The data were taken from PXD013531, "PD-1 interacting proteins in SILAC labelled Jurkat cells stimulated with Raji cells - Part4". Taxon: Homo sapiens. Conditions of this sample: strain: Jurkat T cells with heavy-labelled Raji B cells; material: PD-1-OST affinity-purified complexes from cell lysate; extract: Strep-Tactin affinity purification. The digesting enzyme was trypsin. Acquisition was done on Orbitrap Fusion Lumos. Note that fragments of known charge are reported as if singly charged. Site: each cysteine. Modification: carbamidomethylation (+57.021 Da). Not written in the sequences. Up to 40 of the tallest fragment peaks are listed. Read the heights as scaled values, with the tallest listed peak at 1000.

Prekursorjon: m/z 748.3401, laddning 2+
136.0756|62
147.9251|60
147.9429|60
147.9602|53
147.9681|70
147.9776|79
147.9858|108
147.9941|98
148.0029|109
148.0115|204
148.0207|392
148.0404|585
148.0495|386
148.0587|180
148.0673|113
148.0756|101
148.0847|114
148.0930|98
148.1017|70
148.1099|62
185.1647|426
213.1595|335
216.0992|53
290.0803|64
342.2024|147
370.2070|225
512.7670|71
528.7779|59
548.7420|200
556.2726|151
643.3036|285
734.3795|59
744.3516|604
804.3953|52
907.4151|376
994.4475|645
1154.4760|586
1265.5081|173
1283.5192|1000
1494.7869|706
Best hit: VIECSYTSADGQR[+10.0083] (prob. 0.99)
Mods: a heavy SILAC label on R13
Molecular formula: C54[13C]6H96N14[15N]4O24S
Calculated monoisotopic mass: 1494.6648 Da
Share of listed intensity explained: 55%
Cleavages seen: 8 of 12
Source protein: 7-dehydrocholesterol reductase (DHCR7, Q9UBM7)
Position in protein: 377-389
Fragment ions:
136.0756 imm(Y)
185.1647 a(2)
213.1595 b(2)
290.0803 EC internal
342.2024 b(3)
370.2070 y(3)
556.2726 y(5)
643.3036 y(6)
744.3516 y(7)
907.4151 y(8)
994.4475 y(9)
1154.4760 y(10)
1265.5081 y(11)-H2O
1283.5192 y(11)